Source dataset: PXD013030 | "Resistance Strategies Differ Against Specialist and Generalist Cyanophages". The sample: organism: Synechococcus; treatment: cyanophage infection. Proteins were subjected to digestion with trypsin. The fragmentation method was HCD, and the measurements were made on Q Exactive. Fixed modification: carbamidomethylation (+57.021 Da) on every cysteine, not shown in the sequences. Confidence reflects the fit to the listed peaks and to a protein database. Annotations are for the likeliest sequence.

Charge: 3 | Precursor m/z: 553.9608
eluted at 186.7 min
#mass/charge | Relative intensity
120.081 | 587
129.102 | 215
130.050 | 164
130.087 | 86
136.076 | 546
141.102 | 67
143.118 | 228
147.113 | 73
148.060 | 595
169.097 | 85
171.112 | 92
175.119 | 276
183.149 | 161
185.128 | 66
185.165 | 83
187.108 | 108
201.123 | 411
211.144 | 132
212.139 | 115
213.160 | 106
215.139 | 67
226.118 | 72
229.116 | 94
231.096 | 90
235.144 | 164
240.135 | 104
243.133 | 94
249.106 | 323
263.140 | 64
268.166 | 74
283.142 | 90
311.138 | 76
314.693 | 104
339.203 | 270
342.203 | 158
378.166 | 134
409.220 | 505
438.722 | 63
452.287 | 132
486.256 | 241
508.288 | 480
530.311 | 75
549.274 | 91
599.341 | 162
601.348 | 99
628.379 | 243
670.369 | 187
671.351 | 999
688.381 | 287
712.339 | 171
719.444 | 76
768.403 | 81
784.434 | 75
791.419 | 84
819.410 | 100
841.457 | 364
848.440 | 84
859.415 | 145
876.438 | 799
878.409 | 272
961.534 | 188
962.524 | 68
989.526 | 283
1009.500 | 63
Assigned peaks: 120.08 = F immonium, 136.08 = Y immonium, 143.12 = internal GI-CO, 171.11 = internal GI, 175.12 = y1, 185.13 = internal LA, 235.14 = internal YV-CO, 263.14 = internal YV, 409.22 = y3, 438.72 = b8^2+, 486.26 = b9-H2O^2+, 508.29 = y4, 530.31 = b4, 601.35 = b5, 670.37 = b6-H2O, 671.35 = y5, 688.38 = b6, 784.43 = y6, 791.42 = a7, 819.41 = b7, 841.46 = y7, 848.44 = a8, 859.42 = b8-NH3, 876.44 = b8, 961.53 = a9, 989.53 = b9
Possible sequences:
1) RPYLASMGIYVFSR (0.99)
Elemental formula: C77H118N20O19S; Precursor mass error: +0.2 ppm; Matched intensity: 56%; Bond coverage: 9 of 13; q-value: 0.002; Cleavage: one end was not made by the enzyme